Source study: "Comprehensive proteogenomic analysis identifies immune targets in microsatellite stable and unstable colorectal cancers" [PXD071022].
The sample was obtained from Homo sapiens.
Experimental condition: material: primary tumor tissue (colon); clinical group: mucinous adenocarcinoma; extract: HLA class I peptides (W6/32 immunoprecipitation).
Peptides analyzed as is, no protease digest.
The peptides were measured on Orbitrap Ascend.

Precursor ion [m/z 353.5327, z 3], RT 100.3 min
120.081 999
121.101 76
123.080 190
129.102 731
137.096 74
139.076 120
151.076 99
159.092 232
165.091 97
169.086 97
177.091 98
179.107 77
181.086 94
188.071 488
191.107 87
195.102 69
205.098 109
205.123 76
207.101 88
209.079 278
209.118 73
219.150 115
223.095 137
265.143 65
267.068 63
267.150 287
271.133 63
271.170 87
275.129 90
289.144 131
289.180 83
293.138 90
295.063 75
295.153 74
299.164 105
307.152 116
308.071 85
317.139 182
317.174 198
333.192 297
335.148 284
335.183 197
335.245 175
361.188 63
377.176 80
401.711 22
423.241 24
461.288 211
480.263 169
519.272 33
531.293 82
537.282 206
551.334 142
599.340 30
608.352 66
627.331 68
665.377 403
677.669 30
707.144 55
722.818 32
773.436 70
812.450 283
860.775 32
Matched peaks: [(205.098, "y1+"), (333.192, "y2+"), (480.263, "y3+"), (537.282, "y4+"), (665.377, "y5+"), (812.450, "y6+"), (519.272, "y4-H2O+"), (219.150, "a2+"), (423.241, "internal FFK"), (461.288, "internal KGFK"), (120.081, "imm F"), (159.092, "imm W")]
Candidate peptides:
* VFFKGFKW, 0.99
Elemental formula: C57H75N11O9 | Theoretical neutral mass: 1057.5749 Da | Mass error: +1.3 ppm | Matched intensity: 33% | Bonds covered: 6 of 7 | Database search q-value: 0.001 | Protein's organism: Homo sapiens | Order not fixed by the main ion series: V1-F2